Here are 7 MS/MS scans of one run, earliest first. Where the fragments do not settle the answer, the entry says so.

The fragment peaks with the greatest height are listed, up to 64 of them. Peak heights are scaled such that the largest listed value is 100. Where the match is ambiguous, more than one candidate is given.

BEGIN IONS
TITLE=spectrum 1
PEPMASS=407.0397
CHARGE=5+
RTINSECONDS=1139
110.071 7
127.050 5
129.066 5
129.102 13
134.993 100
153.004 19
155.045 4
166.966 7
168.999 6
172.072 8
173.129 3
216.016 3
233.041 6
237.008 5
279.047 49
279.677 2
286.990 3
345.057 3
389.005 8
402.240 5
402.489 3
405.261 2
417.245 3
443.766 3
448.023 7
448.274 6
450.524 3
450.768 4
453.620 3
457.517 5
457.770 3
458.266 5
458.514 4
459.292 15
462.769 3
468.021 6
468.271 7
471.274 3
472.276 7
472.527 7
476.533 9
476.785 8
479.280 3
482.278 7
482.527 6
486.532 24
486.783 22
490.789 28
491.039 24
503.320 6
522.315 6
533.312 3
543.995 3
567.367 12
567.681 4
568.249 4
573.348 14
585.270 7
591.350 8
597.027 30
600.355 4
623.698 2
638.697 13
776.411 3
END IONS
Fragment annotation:
- H immonium, 110.071
- b2, 129.066
- y11³⁺, 459.292
- y8²⁺, 503.320
- y4, 522.315
- y9²⁺, 567.367
- y14³⁺, 573.348
- y15³⁺, 597.027
Leading candidate: AGNAARDNKKTRIIPRHL
Confidence: highly likely
Competing matches: -
Elemental formula: C86H151N33O24 | Precursor error: +0.6 ppm | Bonds covered: 7 of 17 | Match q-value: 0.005

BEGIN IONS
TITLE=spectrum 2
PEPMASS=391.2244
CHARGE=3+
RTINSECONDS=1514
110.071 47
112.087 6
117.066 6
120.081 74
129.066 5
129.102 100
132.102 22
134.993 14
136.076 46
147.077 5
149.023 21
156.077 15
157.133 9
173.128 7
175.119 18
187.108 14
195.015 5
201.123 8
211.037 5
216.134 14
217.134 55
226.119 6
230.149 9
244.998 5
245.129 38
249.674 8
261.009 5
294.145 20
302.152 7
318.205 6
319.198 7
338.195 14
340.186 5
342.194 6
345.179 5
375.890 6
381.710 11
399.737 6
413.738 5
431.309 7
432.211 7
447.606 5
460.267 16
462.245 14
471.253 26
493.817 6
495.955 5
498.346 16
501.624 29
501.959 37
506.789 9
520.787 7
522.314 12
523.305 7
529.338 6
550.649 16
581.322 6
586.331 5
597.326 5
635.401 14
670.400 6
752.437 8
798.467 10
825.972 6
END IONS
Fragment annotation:
- H immonium, 110.071
- R-NH3 immonium, 112.087
- F immonium, 120.081
- y1, 132.102
- TKD internal, 345.179
- b7²⁺, 413.738
- b4, 460.267
- b8-H2O²⁺, 462.245
- b8²⁺, 471.253
- b9²⁺, 520.787
- precursor²⁺, 586.331
- b5, 597.326
Leading candidate: RFVGHTKDVL
Confidence: highly likely
Competing matches: -
Elemental formula: C53H86N16O14 | Precursor error: +0.4 ppm | Bonds covered: 5 of 9 | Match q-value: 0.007

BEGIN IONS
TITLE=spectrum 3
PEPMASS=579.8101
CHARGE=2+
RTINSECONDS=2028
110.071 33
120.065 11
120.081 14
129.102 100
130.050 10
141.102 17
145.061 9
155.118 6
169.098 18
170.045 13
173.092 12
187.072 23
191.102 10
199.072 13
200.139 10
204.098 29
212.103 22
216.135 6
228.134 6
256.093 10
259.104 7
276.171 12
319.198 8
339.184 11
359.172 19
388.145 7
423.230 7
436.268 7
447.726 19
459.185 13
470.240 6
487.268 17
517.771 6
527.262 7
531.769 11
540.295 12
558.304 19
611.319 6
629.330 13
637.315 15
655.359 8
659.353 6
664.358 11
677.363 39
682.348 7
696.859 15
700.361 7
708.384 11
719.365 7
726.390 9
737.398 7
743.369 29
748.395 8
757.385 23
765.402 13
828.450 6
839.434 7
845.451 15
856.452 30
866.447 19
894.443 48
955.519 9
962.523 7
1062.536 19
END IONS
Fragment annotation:
- y2-NH3, 187.072
- y2, 204.098
- b2, 216.135
- b6-H2O, 611.319
- b6, 629.330
- b7, 743.369
- b8-NH3, 839.434
- b8, 856.452
- b9, 955.519
Leading candidate: SKQADVNLVNA
Confidence: highly likely
Competing matches: -
Elemental formula: C48H83N15O18 | Precursor error: +1.4 ppm | Bonds covered: 5 of 10 | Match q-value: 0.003

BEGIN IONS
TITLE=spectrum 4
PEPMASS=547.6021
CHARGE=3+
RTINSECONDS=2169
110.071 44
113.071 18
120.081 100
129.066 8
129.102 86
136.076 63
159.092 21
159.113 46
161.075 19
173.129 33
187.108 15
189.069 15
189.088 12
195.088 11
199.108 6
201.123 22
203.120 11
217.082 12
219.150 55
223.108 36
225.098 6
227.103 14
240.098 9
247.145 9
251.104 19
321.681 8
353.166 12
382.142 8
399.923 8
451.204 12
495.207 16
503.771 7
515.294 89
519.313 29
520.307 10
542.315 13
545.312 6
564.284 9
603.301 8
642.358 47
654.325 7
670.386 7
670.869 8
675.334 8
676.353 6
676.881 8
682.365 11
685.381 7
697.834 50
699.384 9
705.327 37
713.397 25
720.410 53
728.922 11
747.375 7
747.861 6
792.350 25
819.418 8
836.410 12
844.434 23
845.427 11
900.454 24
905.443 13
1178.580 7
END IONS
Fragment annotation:
- F immonium, 120.081
- Y immonium, 136.076
- a2, 219.150
- b2, 247.145
- y2-H2O, 251.104
- y4, 495.207
- y9²⁺, 503.771
- y12²⁺, 654.325
- y13²⁺, 697.834
- y14²⁺, 747.375
- y11, 1178.580
Leading candidate: FVSEGDGGRLKPESY
Confidence: highly likely
Competing matches: -
Elemental formula: C72H109N19O25 | Precursor error: +0.2 ppm | Bonds covered: 6 of 14 | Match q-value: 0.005

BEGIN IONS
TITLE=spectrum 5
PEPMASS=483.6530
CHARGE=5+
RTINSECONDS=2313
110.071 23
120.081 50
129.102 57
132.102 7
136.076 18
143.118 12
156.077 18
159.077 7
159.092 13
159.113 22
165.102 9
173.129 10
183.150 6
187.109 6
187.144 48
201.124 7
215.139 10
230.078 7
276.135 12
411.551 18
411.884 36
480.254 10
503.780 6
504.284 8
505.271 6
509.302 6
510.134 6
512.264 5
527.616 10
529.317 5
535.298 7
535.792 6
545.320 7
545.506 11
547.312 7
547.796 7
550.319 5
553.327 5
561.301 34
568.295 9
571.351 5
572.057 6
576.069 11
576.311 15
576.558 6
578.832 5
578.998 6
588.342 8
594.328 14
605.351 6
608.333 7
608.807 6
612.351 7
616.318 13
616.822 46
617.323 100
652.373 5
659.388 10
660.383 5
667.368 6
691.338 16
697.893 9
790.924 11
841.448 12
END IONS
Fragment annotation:
- H immonium, 110.071
- F immonium, 120.081
- W immonium, 159.092
- a2, 159.113
- b2, 187.109
- precursor-NH3⁵⁺, 480.254
- y14³⁺, 527.616
- y15³⁺, 561.301
- y5, 588.342
- y16³⁺, 594.328
- y6, 659.388
- y12²⁺, 697.893
- y14²⁺, 790.924
- y15²⁺, 841.448
Leading candidate: SVNDAFVTGEWGRAHKAEGKVR
Confidence: highly likely
Competing matches: -
Elemental formula: C105H164N34O32 | Precursor error: +1.5 ppm | Bonds covered: 7 of 21 | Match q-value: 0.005

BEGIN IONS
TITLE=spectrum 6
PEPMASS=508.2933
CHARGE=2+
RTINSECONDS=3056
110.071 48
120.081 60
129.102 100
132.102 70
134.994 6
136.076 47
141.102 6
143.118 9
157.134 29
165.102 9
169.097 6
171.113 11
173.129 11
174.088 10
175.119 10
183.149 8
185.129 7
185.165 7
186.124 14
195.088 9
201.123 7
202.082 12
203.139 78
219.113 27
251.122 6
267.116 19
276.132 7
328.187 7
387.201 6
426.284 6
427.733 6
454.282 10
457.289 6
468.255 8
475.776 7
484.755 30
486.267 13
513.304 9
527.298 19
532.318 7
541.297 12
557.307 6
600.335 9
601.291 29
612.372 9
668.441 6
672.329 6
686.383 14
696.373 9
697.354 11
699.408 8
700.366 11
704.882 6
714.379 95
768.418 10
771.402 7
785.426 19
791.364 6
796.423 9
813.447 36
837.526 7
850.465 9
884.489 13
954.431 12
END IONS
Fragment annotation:
- y1, 132.102
- a2, 174.088
- y2-H2O, 185.129
- b2, 202.082
- y2, 203.139
- VDI internal, 328.187
- b4, 387.201
- b5-H2O, 468.255
- b5, 486.267
- b6, 601.291
- a7, 686.383
- b7-H2O, 696.373
- b7-NH3, 697.354
- b7, 714.379
- b8-NH3, 796.423
- b8, 813.447
- b9, 884.489
Leading candidate: NSGKVDIVAI
Confidence: almost certain
Competing matches: -
Elemental formula: C44H78N12O15 | Precursor error: +1.1 ppm | Bonds covered: 7 of 9 | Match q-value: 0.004

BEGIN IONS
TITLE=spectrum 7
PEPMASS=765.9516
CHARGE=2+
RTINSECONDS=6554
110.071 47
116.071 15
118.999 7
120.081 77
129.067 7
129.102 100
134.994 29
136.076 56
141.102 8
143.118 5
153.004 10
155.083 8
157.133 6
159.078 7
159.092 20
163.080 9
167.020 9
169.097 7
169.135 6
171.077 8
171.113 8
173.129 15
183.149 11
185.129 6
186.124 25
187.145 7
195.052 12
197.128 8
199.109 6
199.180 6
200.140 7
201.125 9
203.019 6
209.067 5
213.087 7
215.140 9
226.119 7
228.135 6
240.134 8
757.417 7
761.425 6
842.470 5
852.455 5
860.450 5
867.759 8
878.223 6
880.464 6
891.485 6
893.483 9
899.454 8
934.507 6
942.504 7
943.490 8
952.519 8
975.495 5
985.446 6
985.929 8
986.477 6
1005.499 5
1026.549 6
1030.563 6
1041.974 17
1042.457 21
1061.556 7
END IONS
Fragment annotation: nothing assigned
Leading candidate: not identified

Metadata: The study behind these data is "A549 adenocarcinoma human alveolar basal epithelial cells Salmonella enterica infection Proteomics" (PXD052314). The study's record names Escherichia coli and Homo sapiens. A549 cells infected with Salmonella enterica; MAPP proteasome-peptide isolation, proteasome pull-down and whole-cell extract; trypsin digestion for shotgun; label-free LC-MS/MS on Orbitrap Exploris 480. Conditions of this sample: strain: A549; material: cells. Undigested sample; no protease applied. For these measurements the instrument was Orbitrap Exploris 480 and fragmentation was done by HCD.